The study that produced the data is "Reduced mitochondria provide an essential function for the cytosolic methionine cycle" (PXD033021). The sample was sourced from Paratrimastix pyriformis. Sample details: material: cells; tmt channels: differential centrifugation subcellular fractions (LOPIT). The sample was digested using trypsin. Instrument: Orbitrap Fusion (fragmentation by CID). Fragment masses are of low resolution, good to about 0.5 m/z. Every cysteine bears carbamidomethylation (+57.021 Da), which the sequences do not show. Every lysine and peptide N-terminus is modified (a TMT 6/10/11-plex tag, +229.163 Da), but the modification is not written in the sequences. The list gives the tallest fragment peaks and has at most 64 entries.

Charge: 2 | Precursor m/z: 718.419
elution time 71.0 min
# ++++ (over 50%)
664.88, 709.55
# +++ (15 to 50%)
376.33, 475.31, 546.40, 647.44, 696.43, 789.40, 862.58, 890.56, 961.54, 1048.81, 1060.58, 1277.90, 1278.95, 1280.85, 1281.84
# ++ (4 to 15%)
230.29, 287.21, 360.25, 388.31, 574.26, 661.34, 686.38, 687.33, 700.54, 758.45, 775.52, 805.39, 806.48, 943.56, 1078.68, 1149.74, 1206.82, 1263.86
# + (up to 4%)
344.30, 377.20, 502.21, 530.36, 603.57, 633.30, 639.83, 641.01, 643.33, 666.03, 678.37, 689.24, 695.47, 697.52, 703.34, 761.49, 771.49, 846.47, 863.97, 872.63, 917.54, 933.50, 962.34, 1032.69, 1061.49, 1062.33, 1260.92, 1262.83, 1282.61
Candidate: GTWSQTAVK, 0.99
PTMs: only the fixed ones
Chemical formula: C59[13C]8H108N14[15N]2O18
Calculated mass: 1434.8237 Da
Bonds covered: 8 of 8
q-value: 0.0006
Species: Paratrimastix pyriformis
Observed mass: 1434.823 Da
Order taken from the database: none
Peak labels:
709.55	p-H2O++
376.33	y(1)
1060.58	b(8)
862.58	y(6)
546.40	y(3)
961.54	b(7)
647.44	y(4)
1048.81	y(7)
475.31	y(2)
789.40	b(5)
890.56	b(6)
661.34	b(4)
574.26	b(3)
388.31	b(2)
775.52	y(5)
1149.74	y(8)
287.21	b(1)
943.56	b(7)-H2O
360.25	a(2)
758.45	y(5)-NH3
761.49	a(5)
771.49	b(5)-H2O
1061.49	b(8) iso1
643.33	b(4)-H2O
1032.69	a(8)
933.50	a(7)
962.34	b(7) iso1
377.20	y(1) iso1